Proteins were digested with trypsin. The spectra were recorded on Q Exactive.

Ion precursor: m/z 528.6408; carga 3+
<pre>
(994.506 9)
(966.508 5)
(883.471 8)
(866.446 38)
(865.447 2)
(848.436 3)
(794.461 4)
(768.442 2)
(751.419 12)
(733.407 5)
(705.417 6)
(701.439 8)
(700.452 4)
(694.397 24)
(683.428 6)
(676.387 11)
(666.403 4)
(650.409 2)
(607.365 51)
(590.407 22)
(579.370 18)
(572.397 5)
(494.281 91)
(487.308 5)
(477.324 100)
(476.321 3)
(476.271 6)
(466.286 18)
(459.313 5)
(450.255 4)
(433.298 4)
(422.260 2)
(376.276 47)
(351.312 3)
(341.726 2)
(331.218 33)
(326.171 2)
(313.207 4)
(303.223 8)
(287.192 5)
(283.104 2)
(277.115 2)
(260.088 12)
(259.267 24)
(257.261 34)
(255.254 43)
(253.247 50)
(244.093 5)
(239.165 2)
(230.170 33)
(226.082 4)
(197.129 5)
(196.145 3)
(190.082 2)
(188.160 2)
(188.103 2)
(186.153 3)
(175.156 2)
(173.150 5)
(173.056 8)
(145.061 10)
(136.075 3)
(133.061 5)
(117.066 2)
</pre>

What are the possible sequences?
1) (tmt)-TYISGDQLTK(tmt) - confident, 99%

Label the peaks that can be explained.
int SG-CO 117.066, imm Y 136.075, int SG 145.061, int GD 173.056, tag ion 230.170, y2++ 239.165, int DQ 244.093, int SGD 260.088, y3-NH3++ 287.192, a1+ 303.223, b1+ 331.218, y1+ 376.276, y2-H2O+ 459.313, a2+ 466.286, b2-H2O+ 476.271, y2+ 477.324, b2+ 494.281, y3-H2O+ 572.397, a3+ 579.370, y3+ 590.407, b3+ 607.365, a4+ 666.403, b4-H2O+ 676.387, b4+ 694.397, y4-H2O+ 700.452, y4-NH3+ 701.439, b5-H2O+ 733.407, b5+ 751.419, b6-H2O+ 848.436, b6+ 866.446, a7+ 966.508, b7+ 994.506

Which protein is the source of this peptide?
Translation elongation factor EF1B beta/delta subunit guanine nucleotide exchange domain-containing protein (KIW84_020638, A0A9D4Y628, Pisum sativum), residues 25 to 34.

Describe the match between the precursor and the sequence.
The deviation from the calculated m/z of 528.6397 is +2.1 ppm.

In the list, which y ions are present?
y1, y2 and y3.

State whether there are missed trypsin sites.
None present.